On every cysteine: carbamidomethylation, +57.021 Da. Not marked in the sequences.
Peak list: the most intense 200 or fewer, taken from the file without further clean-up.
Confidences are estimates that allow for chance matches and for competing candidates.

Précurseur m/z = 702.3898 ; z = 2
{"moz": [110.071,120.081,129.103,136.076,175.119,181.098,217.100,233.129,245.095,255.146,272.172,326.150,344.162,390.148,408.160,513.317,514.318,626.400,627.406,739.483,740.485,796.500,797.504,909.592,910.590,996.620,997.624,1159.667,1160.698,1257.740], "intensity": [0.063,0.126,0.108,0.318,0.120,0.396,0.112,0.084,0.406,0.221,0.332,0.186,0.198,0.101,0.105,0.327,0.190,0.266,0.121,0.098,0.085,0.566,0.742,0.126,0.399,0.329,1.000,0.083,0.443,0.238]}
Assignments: 175.119 y1, 272.172 y2, 513.317 y5, 626.400 y6, 739.483 y7, 796.500 y8, 909.592 y9, 996.620 y10, 1159.667 y11, 245.095 b2, 408.160 b3, 255.146 y2-17, 181.098 b2-64, 344.162 b3-64, 390.148 b3-18, 217.100 a2, 136.076 immonium Y, 514.318 y5+i, 627.406 y6+i, 740.485 y7+i
Proposed peptide: M[+15.9949]PYSIGLLGAIPR
Posterior probability: 0.99
Mods: oxidation on M1 | Theoretical neutral mass: 1402.7643 Da | Precursor mass error: +0.6 ppm | Matched intensity: 57% | Backbone bonds with an ion: 9 of 12 | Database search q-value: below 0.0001 | Precursor neutral mass: 1402.765 Da | Stretches of unproven order: M1-P2, G9-I11

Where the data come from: The sample derives from Microbacterium sp. Recorded for this sample: strain: HG3. Proteins were cut into peptides with trypsin. Run on Q Exactive HF.